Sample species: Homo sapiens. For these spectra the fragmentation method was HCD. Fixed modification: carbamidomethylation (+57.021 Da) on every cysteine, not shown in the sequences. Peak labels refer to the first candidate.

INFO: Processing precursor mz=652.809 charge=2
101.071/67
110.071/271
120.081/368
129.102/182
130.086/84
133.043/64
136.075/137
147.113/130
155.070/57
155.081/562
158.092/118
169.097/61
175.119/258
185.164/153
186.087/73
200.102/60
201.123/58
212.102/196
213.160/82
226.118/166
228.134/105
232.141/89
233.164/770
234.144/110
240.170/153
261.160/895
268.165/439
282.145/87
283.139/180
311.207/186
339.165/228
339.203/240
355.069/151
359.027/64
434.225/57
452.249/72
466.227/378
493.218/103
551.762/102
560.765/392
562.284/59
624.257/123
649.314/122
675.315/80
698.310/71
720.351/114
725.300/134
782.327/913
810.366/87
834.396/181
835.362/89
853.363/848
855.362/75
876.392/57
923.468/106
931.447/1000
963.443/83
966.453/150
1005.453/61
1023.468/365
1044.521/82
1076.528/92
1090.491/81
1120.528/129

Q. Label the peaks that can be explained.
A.
- y(1), 175.119
- y(4), 493.218
- y(5), 624.257
- y(6), 725.300
- y(7), 782.327
- y(8), 853.363
- y(9), 966.453
- y(10), 1023.468
- y(11), 1120.528
- y(11) 2+, 560.765
- b(3), 282.145
- b(4), 339.165
- b(5), 452.249
- y(1)-NH3, 158.092
- y(8)-H2O, 835.362
- y(10)-H2O, 1005.453
- y(11)-H2O 2+, 551.762
- APG internal, 226.118
- PGL internal, 268.165
- APGL internal, 339.203
- Imm-C(cam), 133.043

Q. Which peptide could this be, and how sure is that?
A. (ac)-AAPGLAGTMCASR 99%

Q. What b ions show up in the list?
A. b3, b4 and b5.